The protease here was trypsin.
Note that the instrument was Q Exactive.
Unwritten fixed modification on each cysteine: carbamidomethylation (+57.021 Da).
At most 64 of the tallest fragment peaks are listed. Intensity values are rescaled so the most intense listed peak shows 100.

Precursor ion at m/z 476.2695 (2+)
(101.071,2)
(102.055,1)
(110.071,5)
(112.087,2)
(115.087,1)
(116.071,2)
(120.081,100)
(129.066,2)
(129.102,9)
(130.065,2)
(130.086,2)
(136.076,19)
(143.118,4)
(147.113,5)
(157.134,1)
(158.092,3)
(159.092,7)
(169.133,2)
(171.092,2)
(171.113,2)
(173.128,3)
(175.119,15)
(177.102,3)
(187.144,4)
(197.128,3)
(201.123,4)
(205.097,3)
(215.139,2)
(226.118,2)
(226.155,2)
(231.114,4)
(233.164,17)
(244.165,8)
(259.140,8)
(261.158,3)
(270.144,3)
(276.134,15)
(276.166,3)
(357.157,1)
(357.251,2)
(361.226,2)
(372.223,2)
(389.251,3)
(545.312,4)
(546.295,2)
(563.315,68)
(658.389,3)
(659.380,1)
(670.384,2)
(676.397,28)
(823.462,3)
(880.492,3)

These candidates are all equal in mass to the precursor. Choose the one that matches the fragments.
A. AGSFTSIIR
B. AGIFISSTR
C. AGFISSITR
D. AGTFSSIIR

Option C, AGFISSITR. Totals of matched b and y ions: 4 for A, 6 for B, 9 for C and 4 for D.

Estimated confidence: confident
Peak identities: 101.071: a2; 112.087: immonium R-NH3; 120.081: immonium F; 129.066: b2; 158.092: y1-NH3; 173.128: internal-IS-CO; 175.119: y1; 177.102: internal-GF-CO; 187.144: internal-IT-CO; 197.128: internal-IT-H2O; 201.123: internal-IS; 205.097: internal-GF; 215.139: internal-IT; 233.164: internal-FI-CO; 259.140: y2-NH3; 261.158: internal-FI; 276.134: b3; 276.166: y2; 372.223: y3-NH3; 389.251: y3; 563.315: y5; 658.389: y6-H2O; 676.397: y6; 823.462: y7; 880.492: y8